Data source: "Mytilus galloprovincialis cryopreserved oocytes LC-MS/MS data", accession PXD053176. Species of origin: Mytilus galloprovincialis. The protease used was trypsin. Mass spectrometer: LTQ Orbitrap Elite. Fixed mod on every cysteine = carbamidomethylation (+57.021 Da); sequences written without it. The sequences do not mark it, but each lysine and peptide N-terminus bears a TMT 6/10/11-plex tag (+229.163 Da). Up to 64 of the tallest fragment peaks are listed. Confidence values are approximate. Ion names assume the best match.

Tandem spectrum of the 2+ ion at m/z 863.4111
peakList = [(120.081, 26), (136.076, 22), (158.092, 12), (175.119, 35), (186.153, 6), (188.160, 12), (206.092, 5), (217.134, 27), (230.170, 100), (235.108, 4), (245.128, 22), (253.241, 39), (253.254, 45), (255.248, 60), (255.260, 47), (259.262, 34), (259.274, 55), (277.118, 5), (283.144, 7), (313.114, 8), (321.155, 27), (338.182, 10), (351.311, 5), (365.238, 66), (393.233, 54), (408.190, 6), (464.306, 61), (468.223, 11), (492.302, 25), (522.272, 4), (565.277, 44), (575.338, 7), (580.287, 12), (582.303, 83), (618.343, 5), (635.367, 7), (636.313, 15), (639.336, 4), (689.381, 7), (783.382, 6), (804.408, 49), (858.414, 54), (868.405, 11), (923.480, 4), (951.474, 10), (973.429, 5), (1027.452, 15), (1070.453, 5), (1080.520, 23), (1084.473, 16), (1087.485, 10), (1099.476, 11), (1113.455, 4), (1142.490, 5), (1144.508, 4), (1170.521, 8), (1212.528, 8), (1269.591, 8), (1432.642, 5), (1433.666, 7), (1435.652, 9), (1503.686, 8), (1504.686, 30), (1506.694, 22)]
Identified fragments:
immonium F 120.081
immonium Y 136.076
y1-NH3 158.092
y1 175.119
int PF-CO 217.134
cleaved tag 230.170
int PF 245.128
int FE 277.118
y2-NH3 321.155
y2 338.182
a1 365.238
b1 393.233
int PFY 408.190
a2 464.306
y3-NH3 468.223
b2 492.302
y4-NH3 565.277
b3-CH4SO 575.338
y4 582.303
b3 639.336
b4-CH4SO 689.381
b5-CH4SO 804.408
y6 858.414
b5 868.405
b6-CH4SO 951.474
y8-NH3 1070.453
b7-CH4SO 1080.520
y8 1087.485
b7 1144.508
y9-CH4SO 1170.521
y10-CH4SO 1269.591
Rank 1: YVM[Oxidation]NDFEPFYR, 0.99
Elemental formula: C78[13C]4H113N16[15N]O22S
Mass error: +0.3 ppm
Matched intensity: 62%
Bonds covered: 7 of 10
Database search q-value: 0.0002
Protein: Vitellogenin (MGAL_10B083961, A0A8B6F3S5)
Taxon: Mytilus galloprovincialis
Observed mass: 1724.808 Da